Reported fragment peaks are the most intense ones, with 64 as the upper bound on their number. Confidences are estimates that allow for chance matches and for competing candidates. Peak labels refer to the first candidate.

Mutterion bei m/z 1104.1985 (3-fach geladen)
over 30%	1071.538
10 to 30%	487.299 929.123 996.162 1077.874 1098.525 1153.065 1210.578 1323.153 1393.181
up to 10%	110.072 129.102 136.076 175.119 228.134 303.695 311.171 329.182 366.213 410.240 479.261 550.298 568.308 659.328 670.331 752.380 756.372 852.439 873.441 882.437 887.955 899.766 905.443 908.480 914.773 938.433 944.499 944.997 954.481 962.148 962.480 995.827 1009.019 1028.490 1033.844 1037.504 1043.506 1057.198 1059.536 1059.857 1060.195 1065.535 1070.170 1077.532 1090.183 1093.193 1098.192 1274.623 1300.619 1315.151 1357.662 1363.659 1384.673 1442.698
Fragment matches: y1 175.119; y4 487.299; y8 873.441; y13(2+) 659.328; y15(2+) 752.380; y17(2+) 852.439; y18(2+) 887.955; y19(2+) 944.499; y20(2+) 1009.019; y22(2+) 1153.065; y23(2+) 1210.578; y24(2+) 1274.623; y25(2+) 1323.153; y29(3+) 1028.490; b2 228.134; b3 329.182; y13-NH3 1300.619; y26-H3PO4(2+) 1357.662; y27-H3PO4(2+) 1393.181; b3-H2O 311.171; b4-H2O 410.240; b6-H3PO4 568.308; b9-H3PO4 908.480; b27-H3PO4(2+) 1363.659; precursor-H3PO4(3+) 1071.538; precursor-H2O(3+) 1098.192; precursor-NH3(3+) 1098.525; y19(2+) 13C 944.997
Sequence: LNTVAS[Phospho]PKDC[Carbamidomethyl]QELASISVGSGSRPSSDLQAR 99%
Mods: phosphorylation on S6 and carbamidomethylation on C10 | Intensity explained: 64% | Protein: Msx2-interacting protein (SPEN, Q96T58) | Residues the ladder does not order: L1-N2, V4-S6, C10-Q11, S15-I16, S17-V18, G19-R23, P24-D27, L28-A30

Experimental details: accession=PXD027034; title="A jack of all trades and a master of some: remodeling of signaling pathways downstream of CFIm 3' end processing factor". Species of origin: Homo sapiens. The sample: material: cultured cells (cell line). Instrument | Q Exactive HF.